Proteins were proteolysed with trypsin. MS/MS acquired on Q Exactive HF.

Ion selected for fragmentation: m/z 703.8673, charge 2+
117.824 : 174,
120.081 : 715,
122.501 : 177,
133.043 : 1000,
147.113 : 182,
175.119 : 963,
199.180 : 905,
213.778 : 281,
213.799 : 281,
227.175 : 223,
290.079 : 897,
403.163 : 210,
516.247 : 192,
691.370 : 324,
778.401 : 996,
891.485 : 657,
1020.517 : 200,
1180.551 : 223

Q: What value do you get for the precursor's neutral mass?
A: Multiplying (m/z − 1.00728) by 2 gives a neutral mass of 1405.720 Da.

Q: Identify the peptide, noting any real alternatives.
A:
1. LLC(cam)ELSGSSTLAR (very high)

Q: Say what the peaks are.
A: Imm-C(cam) = 133.043, y1 = 175.119, a2 = 199.180, b2 = 227.175, int(C(cam)E) = 290.079, int(LC(cam)E) = 403.163, b4 = 516.247, y7 = 691.370, y8 = 778.401, y9 = 891.485, y10 = 1020.517, y11 = 1180.551